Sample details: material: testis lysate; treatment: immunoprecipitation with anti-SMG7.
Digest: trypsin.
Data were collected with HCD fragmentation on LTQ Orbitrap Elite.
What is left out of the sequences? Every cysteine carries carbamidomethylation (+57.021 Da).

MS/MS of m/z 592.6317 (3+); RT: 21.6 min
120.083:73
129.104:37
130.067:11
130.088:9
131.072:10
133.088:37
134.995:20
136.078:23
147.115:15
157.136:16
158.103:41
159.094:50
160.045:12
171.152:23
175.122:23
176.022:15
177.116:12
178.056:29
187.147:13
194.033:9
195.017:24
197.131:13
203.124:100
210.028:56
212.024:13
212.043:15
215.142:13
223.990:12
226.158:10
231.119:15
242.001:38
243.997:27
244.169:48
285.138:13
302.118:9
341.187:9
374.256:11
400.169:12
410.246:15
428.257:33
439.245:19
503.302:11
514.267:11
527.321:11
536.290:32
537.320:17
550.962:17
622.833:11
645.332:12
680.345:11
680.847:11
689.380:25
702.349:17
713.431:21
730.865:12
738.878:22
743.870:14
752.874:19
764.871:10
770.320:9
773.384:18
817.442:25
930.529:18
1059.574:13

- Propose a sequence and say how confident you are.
  - MVWDNAEIQWEARK	high

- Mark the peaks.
  * 129.104 = y(1)-H2O
* 130.088 = y(1)-NH3
* 147.115 = y(1)
* 159.094 = imm(W)
* 203.124 = a(2)
* 231.119 = b(2)
* 374.256 = y(3)
* 503.302 = y(4)
* 622.833 = y(10)^2
* 680.345 = y(11)^2
* 680.847 = y(11)^2+i
* 689.380 = y(5)
* 764.871 = y(12)-NH3^2
* 773.384 = y(12)^2
* 817.442 = y(6)
* 930.529 = y(7)
* 1059.574 = y(8)

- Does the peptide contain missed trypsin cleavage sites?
  1, on the C-terminal side of R13.

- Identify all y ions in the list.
  y1, y3, y4, y5, y6, y7, y8, y10, y11 and y12.

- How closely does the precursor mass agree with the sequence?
  From the calculated m/z, 592.6226, an error of +15.3 ppm follows.